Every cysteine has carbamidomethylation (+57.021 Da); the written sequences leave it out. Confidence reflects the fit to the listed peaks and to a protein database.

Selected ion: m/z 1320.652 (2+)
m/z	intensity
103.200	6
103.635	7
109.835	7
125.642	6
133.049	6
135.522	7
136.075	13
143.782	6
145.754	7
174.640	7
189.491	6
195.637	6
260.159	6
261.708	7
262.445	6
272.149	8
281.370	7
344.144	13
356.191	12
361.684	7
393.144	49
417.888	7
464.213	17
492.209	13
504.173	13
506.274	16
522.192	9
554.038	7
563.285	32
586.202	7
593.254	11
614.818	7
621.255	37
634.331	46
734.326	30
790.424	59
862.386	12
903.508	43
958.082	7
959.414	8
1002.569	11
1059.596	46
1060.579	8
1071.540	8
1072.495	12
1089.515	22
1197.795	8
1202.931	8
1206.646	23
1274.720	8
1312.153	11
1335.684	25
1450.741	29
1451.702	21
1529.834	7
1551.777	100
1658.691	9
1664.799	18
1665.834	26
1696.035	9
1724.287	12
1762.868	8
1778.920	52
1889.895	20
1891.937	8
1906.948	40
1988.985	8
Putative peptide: GGYDVEIQNITDEFGVLGVAGPYAR
Estimated confidence: 0.99
Competing matches: none in contention
Modifications: none
Elemental formula: C118H178N30O39
From protein: Dimethylglycine dehydrogenase, mitochondrial (Dmgdh, Q9DBT9)
Measured neutral mass: 2639.289 Da
Order not fixed by the main ion series: G1-D4, N9-I10, G18-V19, P22-R25
Marked peaks:
* 1551.777 = y15
* 790.424 = y8
* 1778.920 = y17
* 393.144 = b4
* 1059.596 = y11
* 634.331 = y6
* 903.508 = y9
* 1906.948 = y18
* 621.255 = b6
* 563.285 = y5
* 734.326 = b7
* 1450.741 = y14
* 1335.684 = y13
* 1206.646 = y12
* 1089.515 = b10
* 1889.895 = b18-H2O
* 464.213 = a5
* 506.274 = y4
* 136.075 = Y immonium
* 344.144 = internal-DVE
* 492.209 = b5
* 356.191 = internal-IQN
* 862.386 = b8
* 1072.495 = b10-NH3
* 1312.153 = precursor-NH3++
* 593.254 = a6
* 1002.569 = y10
* 1988.985 = b19-H2O
* 959.414 = b9-NH3

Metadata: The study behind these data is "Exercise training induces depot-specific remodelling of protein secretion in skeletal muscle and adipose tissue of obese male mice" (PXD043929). The specimen is from Mus musculus. The sample: material: visceral (epididymal) adipose tissue explant secretome; treatment: exercise training; health: obese; medium: EX-CELL 325 PF CHO serum-free medium. Enzyme: trypsin.